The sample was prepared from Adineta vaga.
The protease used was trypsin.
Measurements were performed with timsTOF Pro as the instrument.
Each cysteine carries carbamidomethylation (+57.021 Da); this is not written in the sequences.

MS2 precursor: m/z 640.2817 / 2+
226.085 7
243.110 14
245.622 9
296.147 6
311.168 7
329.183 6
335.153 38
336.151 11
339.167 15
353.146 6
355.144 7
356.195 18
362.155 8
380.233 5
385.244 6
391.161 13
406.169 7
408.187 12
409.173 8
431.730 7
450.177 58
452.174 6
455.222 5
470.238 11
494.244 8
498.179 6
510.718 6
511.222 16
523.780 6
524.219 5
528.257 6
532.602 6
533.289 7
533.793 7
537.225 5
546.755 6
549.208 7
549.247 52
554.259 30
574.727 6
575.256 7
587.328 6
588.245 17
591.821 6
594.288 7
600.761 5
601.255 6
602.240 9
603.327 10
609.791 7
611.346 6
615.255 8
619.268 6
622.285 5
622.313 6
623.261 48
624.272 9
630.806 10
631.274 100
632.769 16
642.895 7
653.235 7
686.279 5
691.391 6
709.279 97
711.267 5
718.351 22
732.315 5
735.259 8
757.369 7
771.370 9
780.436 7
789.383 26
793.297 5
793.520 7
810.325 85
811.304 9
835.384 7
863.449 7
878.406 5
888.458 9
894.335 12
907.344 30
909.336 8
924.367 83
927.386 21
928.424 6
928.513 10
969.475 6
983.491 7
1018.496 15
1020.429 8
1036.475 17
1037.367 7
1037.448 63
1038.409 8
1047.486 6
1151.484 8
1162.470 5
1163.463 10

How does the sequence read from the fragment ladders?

Precursor m/z 640.2817, charge 2+, neutral mass 1278.549 Da.

y series | from C-terminus | start H2O + H+ (19.018):
y2 335.153: +316.135 = a gap that fits C(+57.02) + R (order open)
y3 450.177: +115.024 = D
y4 549.247: +99.070 = V
y5 709.279: +160.032 = C(+57.02)
y6 810.325: +101.046 = T
y7 924.367: +114.042 = N
y8 1037.448: +113.081 = L/I
y9 1151.484: +114.036 = N
Final y -> MH+: 128.07 = Q

b-ion series, N-terminus onward, starting at 1.007 (a proton):
b2 243.110: +242.103 = a gap that fits N + Q (order open)
b3 356.195: +113.085 = L/I
b4 470.238: +114.043 = N

These singly charged ions give only part of the sequence: QNLNTCVD[316.135]. L is written for L/I.

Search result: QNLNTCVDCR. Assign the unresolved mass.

316.135 Da is C[Carbamidomethyl]R, whose residues add up to 316.132.
Peptide mass: 1278.545 Da (calculated).

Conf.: secure, 99%
Fragment annotation:
m/z 631.274: p-H2O++
m/z 709.279: y5
m/z 810.325: y6
m/z 924.367: y7
m/z 1037.448: y8
m/z 450.177: y3
m/z 549.247: y4
m/z 335.153: y2
m/z 907.344: y7-NH3
m/z 554.259: b5-NH3
m/z 356.195: b3
m/z 339.167: b3-NH3
m/z 243.110: b2
m/z 470.238: b4
m/z 1151.484: y9
m/z 1020.429: y8-NH3
m/z 355.144: y5++
m/z 226.085: b2-NH3
m/z 510.718: y8-NH3++
m/z 329.183: int LNT
m/z 793.297: y6-NH3